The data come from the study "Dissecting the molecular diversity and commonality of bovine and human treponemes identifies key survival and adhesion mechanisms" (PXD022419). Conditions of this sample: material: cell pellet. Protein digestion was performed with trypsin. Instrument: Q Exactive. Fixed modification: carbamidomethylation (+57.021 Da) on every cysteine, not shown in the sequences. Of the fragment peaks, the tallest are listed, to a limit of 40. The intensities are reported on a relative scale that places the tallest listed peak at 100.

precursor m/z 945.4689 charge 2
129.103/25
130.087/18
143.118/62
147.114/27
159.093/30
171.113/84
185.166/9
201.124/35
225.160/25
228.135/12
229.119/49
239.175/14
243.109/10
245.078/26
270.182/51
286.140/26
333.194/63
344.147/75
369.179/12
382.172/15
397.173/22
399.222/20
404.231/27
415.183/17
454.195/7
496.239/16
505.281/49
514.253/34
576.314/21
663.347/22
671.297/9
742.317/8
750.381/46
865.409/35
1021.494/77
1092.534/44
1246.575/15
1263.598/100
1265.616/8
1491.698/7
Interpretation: GLVEDIGNAGVDSSATAWK
Confidence: 99%
Chemical formula: C81H128N22O30
Explained intensity: 90%
Bond coverage: 15 of 18
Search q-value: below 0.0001
Observed mass: 1888.923 Da
Residues whose order the peaks leave open: G1-L2, G7-N8, G10-V11
Interpreted peaks:
129.103/25 <y_1-18>
130.087/18 <y_1-17>
143.118/62 <a_2>
147.114/27 <y_1>
159.093/30 <imm W>
171.113/84 <b_2>
185.166/9 <?>
201.124/35 <internal VE-28>
225.160/25 <?>
228.135/12 <internal AGV>
229.119/49 <internal VE>
239.175/14 <?>
243.109/10 <internal GNA>
245.078/26 <internal ED>
270.182/51 <b_3>
286.140/26 <internal DIG>
333.194/63 <y_2>
344.147/75 <internal VED>
369.179/12 <?>
382.172/15 <?>
397.173/22 <?>
399.222/20 <b_4>
404.231/27 <y_3>
415.183/17 <internal EDIG>
454.195/7 <?>
496.239/16 <b_5-18>
505.281/49 <y_4>
514.253/34 <b_5>
576.314/21 <y_5>
663.347/22 <y_6>
671.297/9 <?>
742.317/8 <?>
750.381/46 <y_7>
865.409/35 <y_8>
1021.494/77 <y_10>
1092.534/44 <y_11>
1246.575/15 <y_13-17>
1263.598/100 <y_13>
1265.616/8 <?>
1491.698/7 <y_15>